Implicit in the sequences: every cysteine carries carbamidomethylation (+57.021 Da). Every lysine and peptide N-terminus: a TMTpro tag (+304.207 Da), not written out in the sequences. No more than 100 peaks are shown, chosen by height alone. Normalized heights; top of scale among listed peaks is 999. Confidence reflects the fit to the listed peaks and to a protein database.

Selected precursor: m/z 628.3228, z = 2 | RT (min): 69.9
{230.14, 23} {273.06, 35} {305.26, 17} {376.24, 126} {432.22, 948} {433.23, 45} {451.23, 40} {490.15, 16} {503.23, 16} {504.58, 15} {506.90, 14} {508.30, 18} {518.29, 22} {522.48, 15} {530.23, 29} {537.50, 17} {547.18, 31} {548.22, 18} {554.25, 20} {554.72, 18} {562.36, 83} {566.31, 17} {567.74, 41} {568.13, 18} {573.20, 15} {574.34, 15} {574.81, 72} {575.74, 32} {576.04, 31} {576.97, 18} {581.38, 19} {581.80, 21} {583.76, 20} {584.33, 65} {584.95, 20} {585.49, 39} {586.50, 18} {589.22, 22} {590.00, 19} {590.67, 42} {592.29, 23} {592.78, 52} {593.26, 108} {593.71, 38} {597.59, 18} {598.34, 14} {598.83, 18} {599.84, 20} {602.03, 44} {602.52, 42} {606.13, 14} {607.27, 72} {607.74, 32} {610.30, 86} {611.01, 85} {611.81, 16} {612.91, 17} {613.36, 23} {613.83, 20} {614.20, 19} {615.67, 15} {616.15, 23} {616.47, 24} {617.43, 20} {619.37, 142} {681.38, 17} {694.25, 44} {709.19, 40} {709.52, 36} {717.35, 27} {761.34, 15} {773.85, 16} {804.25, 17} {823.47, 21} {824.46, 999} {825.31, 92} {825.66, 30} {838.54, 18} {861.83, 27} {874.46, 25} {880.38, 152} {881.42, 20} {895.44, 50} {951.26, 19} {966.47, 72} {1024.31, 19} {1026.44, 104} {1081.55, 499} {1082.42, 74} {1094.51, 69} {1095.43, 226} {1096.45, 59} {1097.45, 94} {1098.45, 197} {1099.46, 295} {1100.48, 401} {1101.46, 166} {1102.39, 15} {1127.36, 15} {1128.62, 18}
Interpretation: AWFDAADR - 99%
Mods: only the fixed ones
Elemental formula: C51[13C]7H83N13[15N]2O16
Matched intensity: 49%
Cleavages seen: 7 of 7
Protein match: N-acetyltransferase domain-containing protein (KY5_6924, A0A291QK39)
Protein's organism: Streptomyces formicae
Measured neutral mass: 1254.631 Da
Fragment annotation:
273.06  y2-NH3+
376.24  b1+
432.22  y4+
433.23  y4+ isotope
530.23  y5-NH3+
547.18  y5+
562.36  b2+
619.37  parent-H2O++
694.25  y6+
709.52  b3+
824.46  b4+
825.31  b4+ isotope
880.38  y7+
881.42  y7+ isotope
895.44  b5+
966.47  b6+
1081.55  b7+
1082.42  b7+ isotope

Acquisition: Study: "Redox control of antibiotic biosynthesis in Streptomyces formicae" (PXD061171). The sample material stems from Streptomyces formicae. Conditions of this sample: material: whole-cell biomass; medium: SFM agar; time: 5 days growth. Proteins were digested with trypsin. The instrument in this experiment was Orbitrap Eclipse; ions were fragmented by CID. MS2 resolution: low (0.5 m/z tolerance).